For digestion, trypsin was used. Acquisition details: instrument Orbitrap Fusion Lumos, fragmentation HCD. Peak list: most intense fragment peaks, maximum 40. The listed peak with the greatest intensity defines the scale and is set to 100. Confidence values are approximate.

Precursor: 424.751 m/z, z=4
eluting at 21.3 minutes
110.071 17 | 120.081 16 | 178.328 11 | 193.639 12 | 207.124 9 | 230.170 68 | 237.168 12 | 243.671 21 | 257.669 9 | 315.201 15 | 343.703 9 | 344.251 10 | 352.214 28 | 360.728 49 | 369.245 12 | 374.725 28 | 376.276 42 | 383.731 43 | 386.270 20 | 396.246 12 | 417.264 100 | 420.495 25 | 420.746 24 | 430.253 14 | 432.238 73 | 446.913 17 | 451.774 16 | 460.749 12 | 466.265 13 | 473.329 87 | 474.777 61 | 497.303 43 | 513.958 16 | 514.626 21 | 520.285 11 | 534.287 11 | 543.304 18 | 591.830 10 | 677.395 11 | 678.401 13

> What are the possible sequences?
[TMT6plex]-RQPHN[Deamidated]GFRPK[TMT6plex]
Assignment confidence: 0.99

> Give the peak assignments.
imm(H) 110.071, imm(F) 120.081, b1 2+ 193.639, whole tag 230.170, y2 2+ 237.168, b2 2+ 257.669, b4 2+ 374.725, y1 376.276, b1 386.270, y5 2+ 417.264, prec-NH3 4+ 420.495, prec-NH3 4+ 13C 420.746, b5 2+ 432.238, b6 2+ 460.749, y6-NH3 2+ 466.265, y2 473.329, y6 2+ 474.777, b2-NH3 497.303, b7 2+ 534.287, y7 2+ 543.304, y8 2+ 591.830

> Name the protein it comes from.
SPATS2-like protein (SPATS2L, Q9NUQ6), residues 473 to 482.

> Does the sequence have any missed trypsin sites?
It contains 1, located after R1.

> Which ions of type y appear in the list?
y1, y2, y5, y6, y7 and y8.